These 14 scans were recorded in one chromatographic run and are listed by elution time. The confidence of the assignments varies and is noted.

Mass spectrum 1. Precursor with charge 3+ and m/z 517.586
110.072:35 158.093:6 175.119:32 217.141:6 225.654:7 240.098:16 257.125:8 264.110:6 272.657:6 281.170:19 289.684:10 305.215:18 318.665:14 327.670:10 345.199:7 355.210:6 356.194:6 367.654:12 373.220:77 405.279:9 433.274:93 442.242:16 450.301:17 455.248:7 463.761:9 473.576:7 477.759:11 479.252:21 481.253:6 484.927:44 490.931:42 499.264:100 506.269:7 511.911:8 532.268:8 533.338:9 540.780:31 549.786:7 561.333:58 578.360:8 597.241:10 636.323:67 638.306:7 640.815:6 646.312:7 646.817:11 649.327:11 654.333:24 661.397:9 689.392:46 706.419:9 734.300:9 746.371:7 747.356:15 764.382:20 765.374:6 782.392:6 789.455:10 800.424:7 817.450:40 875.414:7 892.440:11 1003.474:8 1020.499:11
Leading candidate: (tmtpro)-QQQQHGS(ph)PTR
Chance of being right: 0.99
Annotated peaks:
* 499.264 = y5-H3PO4
* 433.274 = b1
* 373.220 = y3
* 636.323 = y6-H3PO4
* 561.333 = b2
* 689.392 = b3
* 484.927 = precursor-H3PO4+++
* 817.450 = b4
* 110.072 = immonium H
* 175.119 = y1
* 540.780 = b7-H3PO4++
* 764.382 = y7-H3PO4
* 305.215 = cleaved tag
* 442.242 = y4-H3PO4
* 318.665 = y6-H3PO4++
* 367.654 = y6++
* 892.440 = y8-H3PO4
* 1020.499 = y9-H3PO4
* 477.759 = b5++
* 789.455 = a4
* 597.241 = y5
* 661.397 = a3
* 734.300 = y6
* 405.279 = a1
* 533.338 = a2
* 511.911 = precursor-NH3+++
* 257.125 = internal-QQ
* 506.269 = b6++
* 800.424 = b4-NH3
* 355.210 = y3-H2O
* 158.093 = y1-NH3
* 356.194 = y3-NH3

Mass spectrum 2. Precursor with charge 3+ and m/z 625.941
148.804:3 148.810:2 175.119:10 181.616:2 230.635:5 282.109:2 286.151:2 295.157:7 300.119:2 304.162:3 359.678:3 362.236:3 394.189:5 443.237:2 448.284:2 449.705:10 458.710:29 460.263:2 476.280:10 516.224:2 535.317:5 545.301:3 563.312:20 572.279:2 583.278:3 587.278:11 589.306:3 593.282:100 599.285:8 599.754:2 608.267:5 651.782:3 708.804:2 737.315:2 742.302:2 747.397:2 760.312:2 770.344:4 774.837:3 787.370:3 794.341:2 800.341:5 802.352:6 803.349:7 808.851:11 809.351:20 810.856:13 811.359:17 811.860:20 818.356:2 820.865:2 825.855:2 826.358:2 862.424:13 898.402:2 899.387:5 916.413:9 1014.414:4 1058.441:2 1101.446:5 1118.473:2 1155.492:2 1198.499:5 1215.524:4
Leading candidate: (tmtpro)-GNSPSDES(ph)EERER
Chance of being right: 0.99
Annotated peaks:
* 593.282 = precursor-H3PO4+++
* 458.710 = y7-H3PO4++
* 563.312 = b3
* 862.424 = b6
* 476.280 = b2
* 175.119 = y1
* 916.413 = y7-H3PO4
* 295.157 = y4++
* 608.267 = y10-H3PO4++
* 394.189 = y6-H3PO4++
* 230.635 = y3++
* 535.317 = a3
* 1215.524 = y10-H3PO4
* 545.301 = b3-H2O
* 651.782 = y11-H3PO4++
* 304.162 = y2
* 787.370 = y6-H3PO4
* 589.306 = y4
* 362.236 = b1
* 359.678 = y5++
* 572.279 = y4-NH3
* 460.263 = y3
* 286.151 = y2-H2O
* 300.119 = internal-PSD
* 747.397 = b5
* 516.224 = y8-H3PO4++
* 282.109 = internal-PSD-H2O
* 1118.473 = y9-H3PO4
* 708.804 = y12-H3PO4++
* 443.237 = y3-NH3
* 448.284 = a2

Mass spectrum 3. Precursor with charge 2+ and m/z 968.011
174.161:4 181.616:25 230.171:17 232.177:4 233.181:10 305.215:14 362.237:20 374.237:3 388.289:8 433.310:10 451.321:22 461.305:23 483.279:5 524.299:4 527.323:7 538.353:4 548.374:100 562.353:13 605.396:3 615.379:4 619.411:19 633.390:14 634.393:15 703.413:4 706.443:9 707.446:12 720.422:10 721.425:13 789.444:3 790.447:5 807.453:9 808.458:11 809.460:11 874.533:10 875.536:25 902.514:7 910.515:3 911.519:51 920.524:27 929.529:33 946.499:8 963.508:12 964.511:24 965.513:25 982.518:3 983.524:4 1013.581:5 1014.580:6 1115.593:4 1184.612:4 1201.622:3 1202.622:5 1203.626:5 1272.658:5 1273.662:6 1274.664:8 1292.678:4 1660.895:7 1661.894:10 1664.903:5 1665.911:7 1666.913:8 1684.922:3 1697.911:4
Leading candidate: (tmtpro)-GVTASSSS(ph)PASAPK(tmtpro)
Chance of being right: 0.80
Other candidates: (tmtpro)-GVTASSS(ph)SPASAPK(tmtpro) (confidence 0.15)
The site of the modification is ambiguous.
Annotated peaks, assuming the first:
* 548.374 = y2
* 461.305 = b2
* 451.321 = y1
* 362.237 = b1
* 619.411 = y3
* 305.215 = cleaved tag
* 633.390 = b4
* 562.353 = b3
* 963.508 = b8-H3PO4
* 720.422 = b5
* 433.310 = a2
* 874.533 = y6
* 706.443 = y4
* 807.453 = b6
* 615.379 = b4-H2O
* 605.396 = a4
* 789.444 = b6-H2O

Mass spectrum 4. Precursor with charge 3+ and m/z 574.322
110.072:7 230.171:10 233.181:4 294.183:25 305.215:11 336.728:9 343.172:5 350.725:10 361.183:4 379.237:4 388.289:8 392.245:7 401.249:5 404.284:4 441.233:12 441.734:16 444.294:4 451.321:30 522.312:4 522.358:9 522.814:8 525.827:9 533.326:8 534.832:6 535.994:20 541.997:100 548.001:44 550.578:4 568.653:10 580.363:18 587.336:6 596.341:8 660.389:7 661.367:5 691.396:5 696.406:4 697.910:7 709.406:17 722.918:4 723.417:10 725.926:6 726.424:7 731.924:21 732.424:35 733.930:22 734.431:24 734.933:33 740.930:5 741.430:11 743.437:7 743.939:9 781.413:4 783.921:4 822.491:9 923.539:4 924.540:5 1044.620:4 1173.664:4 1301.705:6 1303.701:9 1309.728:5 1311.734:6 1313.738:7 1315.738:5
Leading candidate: (tmtpro)-RGS(ph)LTLEEK(tmtpro)
Chance of being right: 0.99
Annotated peaks:
* 451.321 = y1
* 294.183 = b3-H3PO4++
* 580.363 = y2
* 709.406 = y3
* 441.233 = b5-H2O++
* 305.215 = cleaved tag
* 350.725 = b4-H3PO4++
* 822.491 = y4
* 401.249 = b5-H3PO4++
* 691.396 = y3-H2O
* 343.172 = b3++
* 924.540 = y5 isotope
* 923.539 = y5
* 522.312 = b7-H3PO4++

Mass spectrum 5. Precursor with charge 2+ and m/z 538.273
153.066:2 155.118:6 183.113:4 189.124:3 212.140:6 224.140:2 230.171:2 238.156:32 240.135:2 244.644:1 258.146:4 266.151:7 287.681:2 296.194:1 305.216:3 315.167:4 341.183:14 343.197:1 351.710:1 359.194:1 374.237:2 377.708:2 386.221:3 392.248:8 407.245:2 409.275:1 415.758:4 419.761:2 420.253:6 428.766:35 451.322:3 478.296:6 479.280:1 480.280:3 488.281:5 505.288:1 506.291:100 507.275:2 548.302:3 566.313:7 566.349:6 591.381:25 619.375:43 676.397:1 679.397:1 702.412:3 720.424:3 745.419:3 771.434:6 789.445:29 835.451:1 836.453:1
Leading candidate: (tmtpro)-SNITS(ph)LG
Chance of being right: 0.98
Annotated peaks:
* 506.291 = b2
* 619.375 = b3
* 789.445 = b5-H3PO4
* 591.381 = a3
* 392.248 = b1
* 478.296 = a2
* 488.281 = b2-H2O
* 258.146 = y3-H3PO4
* 720.424 = b4
* 305.216 = cleaved tag
* 189.124 = y2
* 702.412 = b4-H2O
* 359.194 = y4-H3PO4

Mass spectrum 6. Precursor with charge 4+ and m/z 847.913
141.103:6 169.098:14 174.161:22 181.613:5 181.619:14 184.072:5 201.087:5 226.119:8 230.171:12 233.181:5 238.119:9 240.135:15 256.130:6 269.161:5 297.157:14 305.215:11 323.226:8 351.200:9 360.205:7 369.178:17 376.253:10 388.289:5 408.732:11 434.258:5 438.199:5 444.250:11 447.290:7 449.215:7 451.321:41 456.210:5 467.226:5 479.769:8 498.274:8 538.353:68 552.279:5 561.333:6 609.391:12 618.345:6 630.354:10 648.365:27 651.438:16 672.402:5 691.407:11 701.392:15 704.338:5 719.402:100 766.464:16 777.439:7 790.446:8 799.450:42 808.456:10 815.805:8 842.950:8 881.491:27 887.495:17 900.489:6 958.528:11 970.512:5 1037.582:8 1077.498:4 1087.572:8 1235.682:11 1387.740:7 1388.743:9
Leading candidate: (tmtpro)-AAGGSAPAAES(ph)C(cam)PSAPAGASTPTGVDDLSK(tmtpro)
Chance of being right: 0.40
Other candidates: (tmtpro)-AAGGSAPAAESC(cam)PSAPAGAST(ph)PTGVDDLSK(tmtpro) (confidence 0.20); (tmtpro)-AAGGSAPAAESC(cam)PS(ph)APAGASTPTGVDDLSK(tmtpro) (confidence 0.20); (tmtpro)-AAGGSAPAAESC(cam)PSAPAGAS(ph)TPTGVDDLSK(tmtpro) (confidence 0.15)
The site of the modification is ambiguous.
Annotated peaks, assuming the first:
* 719.402 = b6
* 538.353 = y2
* 451.321 = y1
* 881.491 = y5
* 648.365 = b5
* 369.178 = internal-PAAE
* 887.495 = b8
* 651.438 = y3
* 766.464 = y4
* 701.392 = b6-H2O
* 240.135 = internal-APA
* 297.157 = internal-APAG
* 169.098 = internal-AP
* 958.528 = b9
* 1235.682 = y9
* 305.215 = cleaved tag
* 691.407 = a6
* 630.354 = b5-H2O
* 376.253 = b1
* 238.119 = internal-SAP-H2O
* 1037.582 = y7
* 226.119 = internal-PAG
* 1087.572 = b10
* 447.290 = b2
* 561.333 = b4
* 141.103 = internal-AP-CO
* 618.345 = y9++
* 256.130 = internal-SAP
* 201.087 = internal-AE

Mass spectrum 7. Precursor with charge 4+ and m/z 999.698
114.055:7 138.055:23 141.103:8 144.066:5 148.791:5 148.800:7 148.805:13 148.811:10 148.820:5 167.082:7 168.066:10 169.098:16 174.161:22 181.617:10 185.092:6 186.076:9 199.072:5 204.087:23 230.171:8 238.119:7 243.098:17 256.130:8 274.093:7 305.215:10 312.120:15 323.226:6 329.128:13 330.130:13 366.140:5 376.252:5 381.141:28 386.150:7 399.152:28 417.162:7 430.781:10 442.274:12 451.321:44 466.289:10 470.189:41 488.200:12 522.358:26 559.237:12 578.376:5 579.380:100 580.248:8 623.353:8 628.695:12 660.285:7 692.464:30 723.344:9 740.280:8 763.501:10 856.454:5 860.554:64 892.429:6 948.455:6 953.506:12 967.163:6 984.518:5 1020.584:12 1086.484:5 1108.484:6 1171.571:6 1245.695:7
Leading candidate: (ac)-AESSAATQS(ph)PSVSSSSSGAEPSALGGGGGS(ph)PGAC(cam)PALGAK(tmtpro)
Chance of being right: 0.35
Other candidates: (ac)-AESSAATQS(ph)PSVSSSSSGAEPS(ph)ALGGGGGSPGAC(cam)PALGAK(tmtpro) (confidence 0.10); (ac)-AESSAATQS(ph)PS(ph)VSSSSSGAEPSALGGGGGSPGAC(cam)PALGAK(tmtpro) (confidence 0.05)
The site of the modification is ambiguous.
Annotated peaks, assuming the first:
* 579.380 = y3
* 860.554 = y6
* 451.321 = y1
* 470.189 = b5-H2O
* 692.464 = y4
* 399.152 = b4-H2O
* 522.358 = y2
* 243.098 = b2
* 169.098 = internal-PA
* 312.120 = b3-H2O
* 330.130 = b3
* 329.128 = internal-AC(cam)P
* 559.237 = b6
* 1020.584 = y7
* 488.200 = b5
* 763.501 = y5
* 305.215 = cleaved tag
* 430.781 = y6++
* 141.103 = internal-PA-CO
* 256.130 = internal-PSA
* 623.353 = y10++
* 167.082 = internal-PS-H2O
* 114.055 = b1
* 660.285 = b7
* 386.150 = internal-PGAC(cam)
* 417.162 = b4
* 1245.695 = y10
* 238.119 = internal-PSA-H2O
* 185.092 = internal-PS
* 984.518 = y20-H3PO4++

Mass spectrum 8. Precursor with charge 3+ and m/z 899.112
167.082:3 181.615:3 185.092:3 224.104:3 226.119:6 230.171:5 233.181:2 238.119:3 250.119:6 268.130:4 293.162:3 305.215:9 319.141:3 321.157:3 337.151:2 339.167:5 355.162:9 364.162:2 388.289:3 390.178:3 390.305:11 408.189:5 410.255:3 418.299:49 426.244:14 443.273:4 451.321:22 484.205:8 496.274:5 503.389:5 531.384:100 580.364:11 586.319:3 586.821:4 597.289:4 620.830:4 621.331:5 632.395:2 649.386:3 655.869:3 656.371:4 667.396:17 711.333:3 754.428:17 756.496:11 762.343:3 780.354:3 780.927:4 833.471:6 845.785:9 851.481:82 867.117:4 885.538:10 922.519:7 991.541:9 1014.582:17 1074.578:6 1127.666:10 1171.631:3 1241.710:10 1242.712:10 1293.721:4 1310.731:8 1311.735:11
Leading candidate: (tmtpro)-IIPQEELNS(ph)PTS(ph)APSSEK(tmtpro)
Chance of being right: 0.95
Annotated peaks:
* 531.384 = b2
* 851.481 = y5
* 418.299 = b1
* 451.321 = y1
* 754.428 = y4
* 667.396 = y3
* 1014.582 = b6
* 426.244 = y5++
* 756.496 = b4
* 390.305 = a1
* 580.364 = y2
* 1311.735 = b9-H3PO4 isotope
* 1127.666 = b7
* 1242.712 = b8 isotope
* 1241.710 = b8
* 885.538 = b5
* 991.541 = y7-H3PO4
* 305.215 = cleaved tag
* 355.162 = internal-PQE
* 1310.731 = b9-H3PO4
* 484.205 = internal-PQEE
* 922.519 = y6
* 833.471 = y5-H2O
* 226.119 = internal-PQ
* 503.389 = a2
* 496.274 = y7-H3PO4++
* 597.289 = internal-PQEEL
* 167.082 = internal-PS-H2O
* 711.333 = internal-PQEELN
* 185.092 = internal-PS
* 649.386 = y3-H2O
* 337.151 = internal-PQE-H2O

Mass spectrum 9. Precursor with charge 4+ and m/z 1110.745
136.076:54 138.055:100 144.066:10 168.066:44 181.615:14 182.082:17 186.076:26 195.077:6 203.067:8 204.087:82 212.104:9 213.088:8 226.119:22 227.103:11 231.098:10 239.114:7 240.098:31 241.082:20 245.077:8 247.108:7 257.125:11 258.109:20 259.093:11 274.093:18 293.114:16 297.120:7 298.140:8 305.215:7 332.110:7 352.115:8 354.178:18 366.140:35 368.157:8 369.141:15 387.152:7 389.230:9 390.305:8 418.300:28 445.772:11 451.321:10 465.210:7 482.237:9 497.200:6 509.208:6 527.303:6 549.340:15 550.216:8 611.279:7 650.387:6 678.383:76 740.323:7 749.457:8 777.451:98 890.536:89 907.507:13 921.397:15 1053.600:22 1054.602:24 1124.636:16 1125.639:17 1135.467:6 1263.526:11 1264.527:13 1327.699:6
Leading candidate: (tmtpro)-LMEVLYASDEQEGQTEEPEAEEQAHDQQPQQQEEY
Chance of being right: 0.90
Annotated peaks:
* 777.451 = b4
* 890.536 = b5
* 678.383 = b3
* 136.076 = immonium Y
* 418.300 = b1
* 1054.602 = b6 isotope
* 1053.600 = b6
* 354.178 = internal-QQP
* 1125.639 = b7 isotope
* 182.082 = y1
* 293.114 = y2-H2O
* 1124.636 = b7
* 369.141 = internal-EQE-H2O
* 549.340 = b2
* 921.397 = y7
* 1263.526 = y21-NH3++
* 482.237 = internal-QQPQ
* 749.457 = a4
* 298.140 = internal-PEA
* 390.305 = a1
* 550.216 = y4-H2O
* 305.215 = cleaved tag
* 332.110 = internal-SDE
* 611.279 = internal-PQQQE
* 387.152 = internal-EQE
* 740.323 = internal-PQQQEE
* 509.208 = internal-HDQQ
* 650.387 = a3

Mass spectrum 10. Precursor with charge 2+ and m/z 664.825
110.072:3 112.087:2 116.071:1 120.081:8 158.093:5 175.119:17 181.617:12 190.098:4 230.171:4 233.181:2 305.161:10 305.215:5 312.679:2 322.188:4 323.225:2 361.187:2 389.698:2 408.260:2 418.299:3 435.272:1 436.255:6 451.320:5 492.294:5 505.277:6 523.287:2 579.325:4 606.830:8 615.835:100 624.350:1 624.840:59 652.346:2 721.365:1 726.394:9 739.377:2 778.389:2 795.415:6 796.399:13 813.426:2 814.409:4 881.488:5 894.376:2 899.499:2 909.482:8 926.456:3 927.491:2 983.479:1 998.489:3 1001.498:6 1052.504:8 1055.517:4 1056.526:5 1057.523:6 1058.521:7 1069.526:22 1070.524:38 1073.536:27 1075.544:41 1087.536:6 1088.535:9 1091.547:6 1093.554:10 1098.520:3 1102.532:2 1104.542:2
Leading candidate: (tmtpro)-MS(ph)FSGIFR
Chance of being right: 0.98
Annotated peaks:
* 615.835 = precursor-H3PO4++
* 175.119 = y1
* 796.399 = b5-H3PO4
* 305.161 = y2-NH3
* 726.394 = y6
* 120.081 = immonium F
* 909.482 = b6-H3PO4
* 505.277 = b2-H3PO4
* 436.255 = b1
* 795.415 = y7-H3PO4
* 305.215 = cleaved tag
* 492.294 = y4
* 158.093 = y1-NH3
* 579.325 = y5
* 322.188 = y2
* 408.260 = a1
* 652.346 = b3-H3PO4
* 739.377 = b4-H3PO4
* 894.376 = b5
* 112.087 = immonium R-NH3
* 435.272 = y3

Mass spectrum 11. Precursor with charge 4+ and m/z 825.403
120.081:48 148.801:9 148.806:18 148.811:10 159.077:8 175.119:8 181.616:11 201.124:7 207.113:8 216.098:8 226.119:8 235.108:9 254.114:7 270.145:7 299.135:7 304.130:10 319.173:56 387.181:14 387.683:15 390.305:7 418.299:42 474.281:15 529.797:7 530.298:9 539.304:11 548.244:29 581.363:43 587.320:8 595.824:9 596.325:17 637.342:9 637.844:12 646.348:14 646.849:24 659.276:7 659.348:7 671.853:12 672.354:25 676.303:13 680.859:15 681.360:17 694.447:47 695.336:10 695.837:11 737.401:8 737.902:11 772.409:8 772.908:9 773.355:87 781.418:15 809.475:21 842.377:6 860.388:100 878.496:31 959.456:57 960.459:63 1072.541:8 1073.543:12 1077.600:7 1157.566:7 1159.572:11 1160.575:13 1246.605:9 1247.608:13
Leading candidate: (tmtpro)-IYIDS(ph)PTNTSISAASFSSLVSPQGGDGSR
Chance of being right: 0.98
Annotated peaks:
* 860.388 = y9
* 773.355 = y8
* 960.459 = y10 isotope
* 959.456 = y10
* 319.173 = y3
* 120.081 = immonium F
* 694.447 = b3
* 581.363 = b2
* 418.299 = b1
* 878.496 = b5-H3PO4
* 548.244 = y6
* 809.475 = b4
* 387.181 = y8++
* 1160.575 = y12 isotope
* 676.303 = y7
* 1247.608 = y13 isotope
* 1159.572 = y12
* 1246.605 = y13
* 235.108 = internal-SF
* 175.119 = y1
* 226.119 = internal-PQ
* 207.113 = internal-SF-CO
* 159.077 = internal-SA
* 216.098 = internal-TN
* 1072.541 = y11
* 201.124 = internal-SI
* 390.305 = a1
* 659.276 = y7-NH3
* 842.377 = y9-H2O

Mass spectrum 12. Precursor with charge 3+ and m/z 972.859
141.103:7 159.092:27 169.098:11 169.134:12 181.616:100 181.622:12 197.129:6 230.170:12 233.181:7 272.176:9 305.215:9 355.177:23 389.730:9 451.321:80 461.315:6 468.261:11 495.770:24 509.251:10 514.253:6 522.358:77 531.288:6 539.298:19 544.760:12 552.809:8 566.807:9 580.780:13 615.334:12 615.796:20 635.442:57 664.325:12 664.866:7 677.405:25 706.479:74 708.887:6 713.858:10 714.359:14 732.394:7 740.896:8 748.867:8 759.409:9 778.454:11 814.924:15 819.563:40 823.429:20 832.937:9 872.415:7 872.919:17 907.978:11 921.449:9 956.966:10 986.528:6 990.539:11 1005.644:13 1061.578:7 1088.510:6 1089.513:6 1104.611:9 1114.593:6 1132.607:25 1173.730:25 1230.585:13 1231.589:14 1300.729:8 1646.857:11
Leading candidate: (tmtpro)-RFST(ph)PDAAPVSTEPAWLALAK(tmtpro)
Chance of being right: 0.50
Other candidates: (tmtpro)-RFS(ph)TPDAAPVSTEPAWLALAK(tmtpro) (confidence 0.50)
The site of the modification is ambiguous.
Annotated peaks, assuming the first:
* 451.321 = y1
* 522.358 = y2
* 706.479 = y4
* 635.442 = y3
* 819.563 = y5
* 159.092 = immonium W
* 1132.607 = b8-H3PO4
* 1173.730 = y8
* 677.405 = b3-H2O
* 495.770 = b6-H3PO4++
* 355.177 = internal-PAW
* 823.429 = b13-H3PO4++
* 615.796 = b8++
* 539.298 = internal-PAWLA
* 1231.589 = b8 isotope
* 714.359 = b10++ isotope
* 1005.644 = y6
* 1230.585 = b8
* 664.325 = b9++
* 544.760 = b6++
* 615.334 = b9-H3PO4++
* 169.134 = internal-PV-CO
* 468.261 = internal-PAWL
* 169.098 = internal-AP
* 778.454 = b4-H3PO4
* 990.539 = b6-H3PO4
* 713.858 = b10++
* 566.807 = b8-H3PO4++
* 389.730 = b4-H3PO4++
* 305.215 = cleaved tag
* 748.867 = b11-NH3++
* 141.103 = internal-AP-CO
* 1061.578 = b7-H3PO4
* 872.415 = b13++
* 664.866 = b10-H3PO4++
* 1089.513 = b6 isotope
* 514.253 = internal-PVSTE
* 461.315 = b1
* 197.129 = internal-PV
* 1088.510 = b6
* 531.288 = b7-H3PO4++

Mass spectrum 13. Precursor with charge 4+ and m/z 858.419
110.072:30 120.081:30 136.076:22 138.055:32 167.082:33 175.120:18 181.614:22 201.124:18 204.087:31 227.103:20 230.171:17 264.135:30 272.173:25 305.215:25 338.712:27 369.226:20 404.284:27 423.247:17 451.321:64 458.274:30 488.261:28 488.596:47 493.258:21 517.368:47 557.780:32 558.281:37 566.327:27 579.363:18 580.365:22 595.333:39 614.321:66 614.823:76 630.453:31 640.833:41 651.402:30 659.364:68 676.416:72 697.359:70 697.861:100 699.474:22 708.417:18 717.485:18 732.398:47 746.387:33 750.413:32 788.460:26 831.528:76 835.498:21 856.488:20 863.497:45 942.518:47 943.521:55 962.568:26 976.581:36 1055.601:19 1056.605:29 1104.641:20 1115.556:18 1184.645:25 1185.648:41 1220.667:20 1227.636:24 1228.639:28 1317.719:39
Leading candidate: (tmtpro)-FRDFDELPS(ph)PPPS(ph)PTVEISFLHSVPR
Chance of being right: 0.50
Other candidates: (tmtpro)-FRDFDELPS(ph)PPPSPT(ph)VEISFLHSVPR (confidence 0.35)
The site of the modification is ambiguous.
Annotated peaks, assuming the first:
* 697.861 = b9-H3PO4++ isotope
* 614.823 = b7++ isotope
* 697.359 = b9-H3PO4++
* 614.321 = b7++
* 943.521 = y8 isotope
* 942.518 = y8
* 595.333 = y5
* 558.281 = b6++ isotope
* 557.780 = b6++
* 458.274 = y4
* 110.072 = immonium H
* 120.081 = immonium F
* 1228.639 = b7 isotope
* 1184.645 = y10
* 272.173 = y2
* 305.215 = cleaved tag
* 1227.636 = b7
* 493.258 = b5++
* 1055.601 = y9
* 708.417 = y6
* 175.120 = y1

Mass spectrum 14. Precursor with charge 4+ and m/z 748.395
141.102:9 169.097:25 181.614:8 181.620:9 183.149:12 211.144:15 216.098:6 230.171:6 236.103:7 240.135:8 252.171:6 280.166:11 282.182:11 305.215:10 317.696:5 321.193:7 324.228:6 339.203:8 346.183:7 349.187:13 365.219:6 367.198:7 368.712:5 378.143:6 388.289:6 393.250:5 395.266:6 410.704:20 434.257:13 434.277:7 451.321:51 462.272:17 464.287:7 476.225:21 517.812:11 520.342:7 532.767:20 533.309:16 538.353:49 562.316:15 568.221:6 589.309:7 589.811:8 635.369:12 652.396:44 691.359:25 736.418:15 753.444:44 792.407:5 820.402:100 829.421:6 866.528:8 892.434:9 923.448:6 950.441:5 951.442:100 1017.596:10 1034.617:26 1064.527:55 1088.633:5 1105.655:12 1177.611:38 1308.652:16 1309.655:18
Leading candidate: (tmtpro)-EQEEMLLMSS(ph)PLIAPAITNSK(tmtpro)
Chance of being right: 0.90
Other candidates: (tmtpro)-EQEEMLLMS(ph)SPLIAPAITNSK(tmtpro) (confidence 0.10)
The site of the modification is ambiguous.
Annotated peaks, assuming the first:
* 951.442 = b5
* 820.402 = b4
* 1064.527 = b6
* 451.321 = y1
* 538.353 = y2
* 652.396 = y3
* 753.444 = y4
* 1177.611 = b7
* 1034.617 = y7
* 169.097 = internal-AP
* 691.359 = b3
* 1309.655 = b8 isotope
* 1308.652 = b8
* 736.418 = y4-NH3
* 211.144 = internal-PL
* 562.316 = b2
* 434.257 = b1
* 635.369 = y3-NH3
* 183.149 = internal-PL-CO
* 1105.655 = y8
* 517.812 = y7++
* 282.182 = internal-IAP
* 1017.596 = y7-NH3
* 305.215 = cleaved tag
* 141.102 = internal-AP-CO
* 240.135 = internal-APA
* 866.528 = y5
* 520.342 = y2-H2O
* 395.266 = internal-PLIA
* 324.228 = internal-PLI
* 216.098 = internal-TN
* 923.448 = a5
* 378.143 = internal-S(ph)PL
* 1088.633 = y8-NH3
* 368.712 = y4-NH3++
* 792.407 = a4
* 317.696 = y3-H2O++

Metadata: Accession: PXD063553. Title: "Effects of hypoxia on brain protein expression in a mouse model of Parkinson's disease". Sample species: Mus musculus. The study tests whether chronic continuous hypoxia (11% oxygen) prevents neurodegeneration in a mouse Parkinson's disease model made by intrastriatal injection of alpha-synuclein preformed fibrils, with alpha-synuclein monomer as the control. Substantia nigra proteomes and phosphoproteomes from four groups (monomer or fibril injection, each under normoxia or hypoxia) were quantified by TMTpro multiplexing. The sample: strain: C57BL/6J; material: substantia nigra; extract: phosphopeptide enrichment (Fe-NTA); method: TMTpro multiplex, Orbitrap LC-MS/MS; mixed conditions: alpha-synuclein monomer or preformed fibril injection, normoxia (21% oxygen) or hypoxia (11% oxygen). Protein digestion was performed with trypsin. Ion dissociation was performed by HCD.